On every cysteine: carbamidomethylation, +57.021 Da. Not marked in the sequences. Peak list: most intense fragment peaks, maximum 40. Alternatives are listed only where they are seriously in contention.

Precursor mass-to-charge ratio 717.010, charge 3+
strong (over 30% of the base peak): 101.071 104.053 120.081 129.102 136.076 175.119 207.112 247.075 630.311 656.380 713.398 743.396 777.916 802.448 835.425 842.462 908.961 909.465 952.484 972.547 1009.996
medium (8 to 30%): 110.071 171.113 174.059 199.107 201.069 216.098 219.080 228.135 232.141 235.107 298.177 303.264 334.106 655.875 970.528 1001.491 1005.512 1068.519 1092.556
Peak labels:
175.12 y1
232.14 y2
630.31 y5
743.40 y6
842.46 y7
1092.56 y9
199.11 b2
298.18 b3
171.11 a2
101.07 imm(Q)
110.07 imm(H)
120.08 imm(F)
136.08 imm(Y)
Best hit: TPVWNDDTQSYVLNFHGR, secure, 99%
Molecular formula: C96H137N27O30
Share of listed intensity explained: 33%
Bond coverage: 8 of 17
Source protein: Tubby protein homolog (TUB, P50607)
Taxon: Homo sapiens
Precursor neutral mass: 2148.008 Da
Residues the ladder does not order: T1-P2, W4-Q9, S10-Y11, N14-H16

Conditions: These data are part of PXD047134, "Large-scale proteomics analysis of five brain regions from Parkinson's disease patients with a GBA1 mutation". Organism: Homo sapiens. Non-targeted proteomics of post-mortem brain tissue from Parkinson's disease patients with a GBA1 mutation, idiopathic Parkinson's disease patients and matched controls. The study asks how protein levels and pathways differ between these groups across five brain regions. Sample conditions: material: brain tissue; clinical group: control. Cleaved with trypsin. Setup: Q Exactive HF, HCD.